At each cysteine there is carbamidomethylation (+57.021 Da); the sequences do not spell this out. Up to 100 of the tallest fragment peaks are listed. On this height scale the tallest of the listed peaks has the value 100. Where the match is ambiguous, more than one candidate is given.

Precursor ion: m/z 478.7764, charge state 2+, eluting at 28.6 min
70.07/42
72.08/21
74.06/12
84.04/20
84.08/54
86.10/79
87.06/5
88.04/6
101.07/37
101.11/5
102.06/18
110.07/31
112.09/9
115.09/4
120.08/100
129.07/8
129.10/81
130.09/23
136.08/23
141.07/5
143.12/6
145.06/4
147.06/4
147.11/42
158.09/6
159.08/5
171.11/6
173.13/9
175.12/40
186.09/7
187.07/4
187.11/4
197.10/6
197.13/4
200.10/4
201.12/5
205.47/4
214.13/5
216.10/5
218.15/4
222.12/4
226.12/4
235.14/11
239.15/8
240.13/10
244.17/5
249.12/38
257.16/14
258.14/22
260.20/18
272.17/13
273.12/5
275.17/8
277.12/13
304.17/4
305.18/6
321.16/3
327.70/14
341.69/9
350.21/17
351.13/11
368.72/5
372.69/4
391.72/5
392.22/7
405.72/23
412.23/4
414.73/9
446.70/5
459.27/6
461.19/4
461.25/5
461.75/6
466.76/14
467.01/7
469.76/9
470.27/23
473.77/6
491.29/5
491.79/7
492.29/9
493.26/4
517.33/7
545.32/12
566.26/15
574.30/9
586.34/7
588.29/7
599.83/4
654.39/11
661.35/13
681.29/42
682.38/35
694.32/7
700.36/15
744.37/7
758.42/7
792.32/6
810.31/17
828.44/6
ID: RLQFHQK
Confidence: 30%
Alternative assignments: something else (70%)
Peak annotations:
84.04: immonium Q-NH3
84.08: immonium K-NH3
86.10: immonium L/I
101.07: immonium Q
101.11: immonium K
110.07: immonium H
112.09: immonium R-NH3
120.08: immonium F
129.10: y1-H2O+
130.09: y1-NH3+
147.11: y1+
257.16: y2-H2O+
258.14: y2-NH3+
275.17: y2+
341.69: b5++
392.22: y6-NH3++
405.72: b6++
412.23: y3+
470.27: parent-NH3++
517.33: a4+
545.32: b4+
654.39: a5+
682.38: b5+

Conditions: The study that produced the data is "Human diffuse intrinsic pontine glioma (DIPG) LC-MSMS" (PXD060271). In terms of species, the sample is from Homo sapiens. The protease used was trypsin. How were the spectra acquired? On Q Exactive HF, using HCD.